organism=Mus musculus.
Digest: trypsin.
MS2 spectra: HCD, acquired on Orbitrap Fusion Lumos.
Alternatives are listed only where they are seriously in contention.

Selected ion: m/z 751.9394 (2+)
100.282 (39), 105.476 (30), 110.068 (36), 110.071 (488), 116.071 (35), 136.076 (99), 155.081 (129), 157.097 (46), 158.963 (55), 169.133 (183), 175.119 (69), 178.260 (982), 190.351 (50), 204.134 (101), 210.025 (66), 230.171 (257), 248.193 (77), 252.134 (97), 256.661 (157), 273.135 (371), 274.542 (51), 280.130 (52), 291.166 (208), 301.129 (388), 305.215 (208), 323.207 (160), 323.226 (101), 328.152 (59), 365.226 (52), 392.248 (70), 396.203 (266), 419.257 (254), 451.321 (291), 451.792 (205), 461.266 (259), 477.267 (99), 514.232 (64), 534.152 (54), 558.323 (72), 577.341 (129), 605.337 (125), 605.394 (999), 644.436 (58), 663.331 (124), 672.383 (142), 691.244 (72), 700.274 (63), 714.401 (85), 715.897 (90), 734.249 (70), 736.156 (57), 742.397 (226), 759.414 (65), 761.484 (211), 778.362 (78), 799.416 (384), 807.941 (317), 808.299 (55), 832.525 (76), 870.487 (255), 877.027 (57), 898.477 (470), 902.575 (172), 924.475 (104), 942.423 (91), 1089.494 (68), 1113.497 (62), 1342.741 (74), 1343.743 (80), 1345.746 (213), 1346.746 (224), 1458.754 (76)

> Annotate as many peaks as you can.
y1 +K(tmtpro) at 451.321, y3 +PG at 605.394, y5 +GV at 761.484, b1 +(tmtpro)-N at 419.257, b2 +W at 605.337, b3 +H at 742.397, b4 +G at 799.416, b5 +V at 898.477, a2 at 577.341, a3 at 714.401, a5 at 870.487, immonium H at 110.071, tag ion at 305.215

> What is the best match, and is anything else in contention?
(tmtpro)-NWHGVPGK(tmtpro) (99%)